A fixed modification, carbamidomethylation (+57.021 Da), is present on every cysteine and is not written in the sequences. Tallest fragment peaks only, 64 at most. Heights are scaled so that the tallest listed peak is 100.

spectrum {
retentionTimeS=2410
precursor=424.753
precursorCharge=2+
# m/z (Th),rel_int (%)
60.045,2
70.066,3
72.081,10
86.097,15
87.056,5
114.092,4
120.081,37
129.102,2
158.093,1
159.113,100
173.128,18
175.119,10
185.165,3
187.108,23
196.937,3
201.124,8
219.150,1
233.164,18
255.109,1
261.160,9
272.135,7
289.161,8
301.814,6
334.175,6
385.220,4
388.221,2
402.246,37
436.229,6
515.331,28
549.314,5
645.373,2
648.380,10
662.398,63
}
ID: SVFLINR
Conf.: very high, 99%
Also possible: none
Modified residues: none; Monoisotopic mass: 847.4916 Da; Matched intensity: 84%; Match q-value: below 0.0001; Order not fixed by the main ion series: S1-V2
Assigned peaks: a1+ = 60.045, imm(V) = 72.081, imm(L/I) = 86.097, imm(N) = 87.056, imm(F) = 120.081, y1-NH3+ = 158.093, a2+ = 159.113, y1+ = 175.119, b2+ = 187.108, FL-CO internal = 233.164, FL internal = 261.160, y2-NH3+ = 272.135, y2+ = 289.161, b3+ = 334.175, y3-NH3+ = 385.220, y3+ = 402.246, y4+ = 515.331, y5-NH3+ = 645.373, y5+ = 662.398

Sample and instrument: The specimen is from Sordaria macrospora. The protease used was trypsin.